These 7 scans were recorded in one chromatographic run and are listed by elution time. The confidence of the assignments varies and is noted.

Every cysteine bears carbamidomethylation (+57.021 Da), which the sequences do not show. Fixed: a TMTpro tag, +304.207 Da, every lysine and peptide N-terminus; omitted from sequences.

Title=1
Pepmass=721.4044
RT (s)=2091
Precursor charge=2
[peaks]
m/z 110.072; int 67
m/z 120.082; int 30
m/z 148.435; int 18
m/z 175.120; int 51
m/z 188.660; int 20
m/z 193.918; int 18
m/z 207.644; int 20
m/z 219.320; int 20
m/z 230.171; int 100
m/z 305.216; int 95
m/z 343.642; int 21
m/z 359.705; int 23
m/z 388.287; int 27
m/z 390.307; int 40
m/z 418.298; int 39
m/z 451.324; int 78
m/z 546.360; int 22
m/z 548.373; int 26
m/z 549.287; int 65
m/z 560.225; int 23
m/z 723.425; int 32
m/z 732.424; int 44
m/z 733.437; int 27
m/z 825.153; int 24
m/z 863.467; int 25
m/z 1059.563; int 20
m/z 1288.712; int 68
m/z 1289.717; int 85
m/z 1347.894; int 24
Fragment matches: -
Ranked matches: not identified

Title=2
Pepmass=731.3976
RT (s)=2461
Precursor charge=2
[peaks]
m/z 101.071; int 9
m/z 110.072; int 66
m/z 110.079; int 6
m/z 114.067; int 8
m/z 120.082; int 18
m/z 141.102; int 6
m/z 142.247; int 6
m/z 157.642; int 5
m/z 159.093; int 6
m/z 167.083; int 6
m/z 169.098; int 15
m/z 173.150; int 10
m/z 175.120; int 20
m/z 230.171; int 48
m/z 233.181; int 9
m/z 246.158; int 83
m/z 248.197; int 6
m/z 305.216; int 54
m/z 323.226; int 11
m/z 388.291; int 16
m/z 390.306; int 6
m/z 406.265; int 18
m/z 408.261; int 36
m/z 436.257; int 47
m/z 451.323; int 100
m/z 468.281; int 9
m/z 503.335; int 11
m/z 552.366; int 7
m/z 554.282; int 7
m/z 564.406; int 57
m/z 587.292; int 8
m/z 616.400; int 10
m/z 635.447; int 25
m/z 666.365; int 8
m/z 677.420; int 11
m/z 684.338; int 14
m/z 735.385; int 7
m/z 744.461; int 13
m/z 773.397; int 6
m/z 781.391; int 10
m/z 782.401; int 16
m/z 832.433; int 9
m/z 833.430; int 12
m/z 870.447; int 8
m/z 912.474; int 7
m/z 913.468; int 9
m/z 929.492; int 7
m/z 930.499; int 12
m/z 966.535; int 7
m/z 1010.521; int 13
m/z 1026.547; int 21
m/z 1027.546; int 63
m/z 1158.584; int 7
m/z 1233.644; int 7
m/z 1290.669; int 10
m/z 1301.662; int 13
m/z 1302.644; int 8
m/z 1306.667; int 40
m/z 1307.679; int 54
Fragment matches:
immonium F	120.082
y1	175.120
y2	246.158
intact tag	305.216
a1	408.261
b1	436.257
y7	735.385
y8	832.433
y9-NH3	912.474
y9	929.492
y10	1026.547
Ranked matches:
1) MPPPGGFLDAR (confidence 0.85)
2) none of these (confidence 0.15)
From protein: SHC-transforming protein 3 (Shc3, Q61120) | Protein's organism: Mus musculus

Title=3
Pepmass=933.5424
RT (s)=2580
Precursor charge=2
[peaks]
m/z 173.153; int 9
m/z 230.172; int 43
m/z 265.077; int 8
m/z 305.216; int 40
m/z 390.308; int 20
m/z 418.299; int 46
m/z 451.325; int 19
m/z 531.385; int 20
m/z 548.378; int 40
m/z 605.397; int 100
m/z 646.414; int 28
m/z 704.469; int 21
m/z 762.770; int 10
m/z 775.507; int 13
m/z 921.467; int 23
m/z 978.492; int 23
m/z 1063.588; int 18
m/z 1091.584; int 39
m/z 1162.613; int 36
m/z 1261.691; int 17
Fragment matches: -
Ranked matches: unknown

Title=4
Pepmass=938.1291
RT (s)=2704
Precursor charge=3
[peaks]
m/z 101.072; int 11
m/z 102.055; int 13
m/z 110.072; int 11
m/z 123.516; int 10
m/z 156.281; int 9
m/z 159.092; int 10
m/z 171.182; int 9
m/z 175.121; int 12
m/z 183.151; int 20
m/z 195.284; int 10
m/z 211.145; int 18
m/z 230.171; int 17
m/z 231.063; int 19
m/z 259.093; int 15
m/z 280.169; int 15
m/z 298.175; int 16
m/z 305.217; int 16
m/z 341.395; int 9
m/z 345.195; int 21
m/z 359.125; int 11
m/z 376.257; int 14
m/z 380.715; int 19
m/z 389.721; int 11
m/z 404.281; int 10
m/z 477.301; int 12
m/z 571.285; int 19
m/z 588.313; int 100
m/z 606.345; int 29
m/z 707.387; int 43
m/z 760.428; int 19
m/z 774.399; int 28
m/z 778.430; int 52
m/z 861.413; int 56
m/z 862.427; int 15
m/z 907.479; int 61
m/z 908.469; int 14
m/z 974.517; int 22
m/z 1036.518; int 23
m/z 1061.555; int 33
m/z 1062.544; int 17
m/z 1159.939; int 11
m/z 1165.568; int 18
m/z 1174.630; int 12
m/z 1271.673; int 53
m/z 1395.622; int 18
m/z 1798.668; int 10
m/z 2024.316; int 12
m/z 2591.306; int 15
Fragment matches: -
Ranked matches: unassigned

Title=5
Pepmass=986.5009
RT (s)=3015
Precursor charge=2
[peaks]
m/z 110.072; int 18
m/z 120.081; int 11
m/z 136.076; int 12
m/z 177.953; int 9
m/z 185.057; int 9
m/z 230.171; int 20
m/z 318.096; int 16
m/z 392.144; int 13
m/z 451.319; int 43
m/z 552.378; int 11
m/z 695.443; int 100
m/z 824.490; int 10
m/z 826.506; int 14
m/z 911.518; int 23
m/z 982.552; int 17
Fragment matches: -
Ranked matches: unknown

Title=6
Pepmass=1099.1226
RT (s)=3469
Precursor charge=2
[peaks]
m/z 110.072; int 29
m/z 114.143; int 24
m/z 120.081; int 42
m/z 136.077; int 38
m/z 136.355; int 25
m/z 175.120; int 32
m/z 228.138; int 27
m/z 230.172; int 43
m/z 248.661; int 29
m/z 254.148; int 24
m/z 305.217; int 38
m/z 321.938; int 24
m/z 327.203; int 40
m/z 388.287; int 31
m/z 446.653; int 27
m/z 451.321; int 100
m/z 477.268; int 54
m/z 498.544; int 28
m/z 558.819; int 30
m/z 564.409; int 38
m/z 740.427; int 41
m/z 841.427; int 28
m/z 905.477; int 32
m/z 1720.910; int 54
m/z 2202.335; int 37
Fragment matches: -
Ranked matches: not identified

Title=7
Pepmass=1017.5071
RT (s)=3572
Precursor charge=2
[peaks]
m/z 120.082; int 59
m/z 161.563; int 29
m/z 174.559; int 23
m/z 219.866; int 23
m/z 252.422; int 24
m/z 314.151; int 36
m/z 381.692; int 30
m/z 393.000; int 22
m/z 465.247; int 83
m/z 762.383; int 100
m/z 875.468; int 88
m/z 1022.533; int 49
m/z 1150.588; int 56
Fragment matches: -
Ranked matches: unknown

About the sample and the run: The sample originates from Mus musculus. Recorded for this sample: material: medial prefrontal cortex. The proteins underwent trypsin digestion. Data acquired on Orbitrap Fusion Lumos.